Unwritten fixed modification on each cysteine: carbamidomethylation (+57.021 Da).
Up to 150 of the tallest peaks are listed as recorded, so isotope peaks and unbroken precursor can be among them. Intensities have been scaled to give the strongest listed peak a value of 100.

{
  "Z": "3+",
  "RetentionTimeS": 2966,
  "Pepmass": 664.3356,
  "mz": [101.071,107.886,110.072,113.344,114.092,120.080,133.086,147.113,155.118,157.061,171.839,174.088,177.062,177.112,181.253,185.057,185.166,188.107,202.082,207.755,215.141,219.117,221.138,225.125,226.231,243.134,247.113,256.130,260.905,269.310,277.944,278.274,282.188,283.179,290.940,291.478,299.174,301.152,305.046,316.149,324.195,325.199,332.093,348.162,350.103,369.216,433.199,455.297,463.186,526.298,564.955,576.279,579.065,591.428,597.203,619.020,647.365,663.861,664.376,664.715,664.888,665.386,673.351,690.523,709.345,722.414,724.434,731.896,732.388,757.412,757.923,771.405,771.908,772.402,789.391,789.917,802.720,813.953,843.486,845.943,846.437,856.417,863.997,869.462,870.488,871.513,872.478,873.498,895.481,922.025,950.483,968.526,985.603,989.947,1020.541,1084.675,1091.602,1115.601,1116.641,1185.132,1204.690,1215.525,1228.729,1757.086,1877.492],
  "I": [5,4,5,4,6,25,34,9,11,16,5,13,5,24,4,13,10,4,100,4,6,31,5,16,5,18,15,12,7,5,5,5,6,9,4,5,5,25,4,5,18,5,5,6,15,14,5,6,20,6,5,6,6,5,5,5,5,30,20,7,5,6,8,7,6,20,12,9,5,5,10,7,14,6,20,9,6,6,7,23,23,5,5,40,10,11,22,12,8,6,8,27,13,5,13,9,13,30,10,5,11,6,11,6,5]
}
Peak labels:
147.113 → y1+ +K
869.462 → y7+
968.526 → y8+ +V
1115.601 → y9+ +F
789.391 → y13++
845.943 → y14++ +I
895.481 → y15++ +V
202.082 → b2+ +SN
301.152 → b3+ +V
185.057 → b2-NH3+
174.088 → a2+
316.149 → IDS internal
332.093 → DSM(ox)-H2O internal
350.103 → DSM(ox) internal
463.186 → IDSM(ox) internal
101.071 → immonium Q
120.080 → immonium F
846.437 → y14++ M+1
Candidate: SNVIDSM(ox)LFVFGYRAQK (prob. 90%)
Chemical formula: C90H139N23O26S; Bond coverage: 7 of 16; From protein: Structural maintenance of chromosomes protein 4 (SMC4, Q9NTJ3); Neutral mass: 1989.985 Da; Order not fixed by the main ion series: S1-N2, D5-L8, F11-Q16

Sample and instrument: The sample under study is from Homo sapiens. The proteins underwent trypsin digestion. Fragmentation by HCD.